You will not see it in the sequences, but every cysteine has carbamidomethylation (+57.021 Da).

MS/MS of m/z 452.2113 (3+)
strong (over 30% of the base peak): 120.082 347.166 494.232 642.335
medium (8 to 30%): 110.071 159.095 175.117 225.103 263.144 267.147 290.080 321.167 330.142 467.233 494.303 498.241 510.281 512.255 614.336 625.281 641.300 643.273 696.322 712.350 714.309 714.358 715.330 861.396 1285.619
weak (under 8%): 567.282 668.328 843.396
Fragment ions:
* 175.117 = y1 +R
* 347.166 = y3 +GD
* 494.232 = y4 +F
* 641.300 = y5 +F
* 712.350 = y6 +A
* 843.396 = y7 +M
* 512.255 = b5
* 861.396 = b8 +MAF
* 330.142 = y3-NH3
* 625.281 = b6-H2O
* 696.322 = b7-H2O
* 110.071 = H immonium
* 120.082 = F immonium
Match: HSLSSMAFFGDR
How sure: 99%
Modified residues: none; Precursor error: -1.1 ppm; Explained intensity: 59%; Backbone bonds with an ion: 6 of 11; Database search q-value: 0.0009; Source protein: Pro-epidermal growth factor (Egf, P01132); Protein positions: 253-264; Organism: Mus musculus; Measured neutral mass: 1353.612 Da

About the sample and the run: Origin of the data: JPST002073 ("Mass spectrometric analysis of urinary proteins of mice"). Taxonomy: Mus musculus. Sample details: material: urine. Enzyme used for proteolysis: trypsin. Data were collected on TripleTOF 5600.